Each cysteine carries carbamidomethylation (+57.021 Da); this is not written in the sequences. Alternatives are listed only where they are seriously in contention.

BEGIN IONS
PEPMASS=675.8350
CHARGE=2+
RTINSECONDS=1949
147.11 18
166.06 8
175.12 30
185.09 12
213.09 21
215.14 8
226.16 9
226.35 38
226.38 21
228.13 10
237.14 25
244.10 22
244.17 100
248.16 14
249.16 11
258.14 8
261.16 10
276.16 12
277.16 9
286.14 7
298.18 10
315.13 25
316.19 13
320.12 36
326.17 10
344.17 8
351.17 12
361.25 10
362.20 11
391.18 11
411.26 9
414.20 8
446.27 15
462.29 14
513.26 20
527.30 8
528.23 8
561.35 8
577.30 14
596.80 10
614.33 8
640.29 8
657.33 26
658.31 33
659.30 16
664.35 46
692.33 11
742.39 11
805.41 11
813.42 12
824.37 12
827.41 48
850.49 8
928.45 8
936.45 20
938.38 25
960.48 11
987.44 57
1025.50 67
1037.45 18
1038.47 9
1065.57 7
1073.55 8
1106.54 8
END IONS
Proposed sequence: DPLPDAGASPAPSR 99%
Modified residues: none | Calculated monoisotopic mass: 1349.6575 Da | Precursor error: -1.6 ppm | Share of listed intensity explained: 24% | Bond coverage: 8 of 13 | Species: Homo sapiens | Observed mass: 1349.655 Da
Peak identities:
175.12 y1
185.09 a2
213.09 b2
244.10 internal DAG
298.18 a3
315.13 internal DAGA
326.17 b3
513.26 y11++
527.30 y5
614.33 y6
742.39 y8
813.42 y9
824.37 b9
928.45 y10
1025.50 y11
Probable co-eluting peptide: VHNPCTDNVCYSMAVTR [z=3] - b2 237.14, y4 446.27, y6 664.35, y7 827.41, b8 938.38, y8 987.44, b9 1037.45

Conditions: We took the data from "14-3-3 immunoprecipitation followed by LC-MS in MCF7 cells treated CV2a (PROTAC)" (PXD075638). The origin of the sample is Homo sapiens. Sample conditions: strain: MCF7; material: cells; extract: pan-14-3-3 immunoprecipitation. Protease used: trypsin. The peptide ions were fragmented by HCD; the mass spectrometer was Orbitrap Exploris 480.